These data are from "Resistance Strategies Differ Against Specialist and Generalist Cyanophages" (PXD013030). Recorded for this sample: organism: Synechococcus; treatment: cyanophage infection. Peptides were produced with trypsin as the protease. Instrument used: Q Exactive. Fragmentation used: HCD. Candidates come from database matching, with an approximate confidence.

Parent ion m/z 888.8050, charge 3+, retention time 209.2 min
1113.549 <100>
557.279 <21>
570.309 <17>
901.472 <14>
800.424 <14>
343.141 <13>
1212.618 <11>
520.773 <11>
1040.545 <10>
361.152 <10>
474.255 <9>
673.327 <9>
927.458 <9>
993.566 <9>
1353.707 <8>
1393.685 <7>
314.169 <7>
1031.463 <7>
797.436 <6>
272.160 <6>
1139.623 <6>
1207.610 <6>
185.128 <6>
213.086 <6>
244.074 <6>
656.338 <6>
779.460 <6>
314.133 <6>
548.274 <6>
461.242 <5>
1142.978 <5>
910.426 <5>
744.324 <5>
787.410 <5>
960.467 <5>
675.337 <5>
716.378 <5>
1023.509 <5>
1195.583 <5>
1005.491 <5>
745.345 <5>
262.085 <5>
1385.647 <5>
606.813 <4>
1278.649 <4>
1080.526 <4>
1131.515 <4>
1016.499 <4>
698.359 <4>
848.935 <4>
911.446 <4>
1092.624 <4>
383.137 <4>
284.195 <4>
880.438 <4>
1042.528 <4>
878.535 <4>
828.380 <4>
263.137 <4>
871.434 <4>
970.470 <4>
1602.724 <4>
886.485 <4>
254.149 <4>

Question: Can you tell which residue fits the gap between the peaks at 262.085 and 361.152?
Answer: Spacing 99.067 -> valine (V), residue mass 99.068.

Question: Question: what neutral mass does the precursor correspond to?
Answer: With 1.00728 as the proton mass, (m/z − 1.00728) × 3 = 2663.393 Da.

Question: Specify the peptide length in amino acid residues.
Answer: Its length is 26 residues.

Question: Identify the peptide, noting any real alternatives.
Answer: C(cam)TVPVVN(deam)GVLVVDVVPDTPAESAGIR 95%

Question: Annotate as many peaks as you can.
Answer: 800.42 = y8, 901.47 = y9, 1016.50 = y10, 1113.55 = y11, 1212.62 = y12, 606.81 = y12²⁺, 262.09 = b2, 361.15 = b3, 557.28 = b5, 656.34 = b6, 927.46 = b9, 1040.55 = b10, 1353.71 = b13, 548.27 = y11-H2O²⁺, 1195.58 = y12-NH3, 244.07 = b2-H2O, 343.14 = b3-H2O, 910.43 = b9-NH3, 1023.51 = b10-NH3, 213.09 = PD internal, 314.13 = PDT internal, 314.17 = VVN(deam) internal

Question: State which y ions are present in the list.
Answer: y8, y9, y10, y11 and y12.

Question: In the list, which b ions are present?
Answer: b2, b3, b5, b6, b9, b10 and b13.

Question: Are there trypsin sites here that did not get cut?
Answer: None.